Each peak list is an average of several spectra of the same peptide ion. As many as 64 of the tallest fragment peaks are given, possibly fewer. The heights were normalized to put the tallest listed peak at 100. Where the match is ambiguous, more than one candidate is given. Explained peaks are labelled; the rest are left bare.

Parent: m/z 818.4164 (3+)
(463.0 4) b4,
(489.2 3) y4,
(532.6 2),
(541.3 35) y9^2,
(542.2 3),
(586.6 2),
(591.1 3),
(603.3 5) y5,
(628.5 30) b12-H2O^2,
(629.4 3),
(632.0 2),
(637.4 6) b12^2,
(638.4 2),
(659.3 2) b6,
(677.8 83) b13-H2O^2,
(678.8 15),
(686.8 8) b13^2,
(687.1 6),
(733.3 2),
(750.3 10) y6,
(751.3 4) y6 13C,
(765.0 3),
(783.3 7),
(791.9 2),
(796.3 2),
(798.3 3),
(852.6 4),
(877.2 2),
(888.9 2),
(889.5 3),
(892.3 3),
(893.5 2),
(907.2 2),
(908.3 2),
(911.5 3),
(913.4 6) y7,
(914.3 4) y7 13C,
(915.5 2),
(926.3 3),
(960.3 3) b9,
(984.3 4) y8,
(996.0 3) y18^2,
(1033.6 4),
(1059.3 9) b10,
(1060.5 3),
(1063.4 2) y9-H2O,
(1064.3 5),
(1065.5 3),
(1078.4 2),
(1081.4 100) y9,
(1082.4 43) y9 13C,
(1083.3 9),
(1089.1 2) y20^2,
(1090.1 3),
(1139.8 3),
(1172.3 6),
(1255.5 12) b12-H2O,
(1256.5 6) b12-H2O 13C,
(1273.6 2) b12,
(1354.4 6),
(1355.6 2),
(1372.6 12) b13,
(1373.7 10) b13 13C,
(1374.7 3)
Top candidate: YLGEPVTEAVITVPAYFNDAQR (0.99)
Calculated monoisotopic mass: 2452.2274 Da
Share of listed intensity explained: 75%
Bond coverage: 12 of 21
Source protein: Chaperone protein DnaK (dnaK, P0A6Y8)
Protein positions: 130-151

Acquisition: This sample is of Escherichia coli origin. Tandem mass spectra were obtained by CID. Fragment m/z values are accurate only to about 0.5.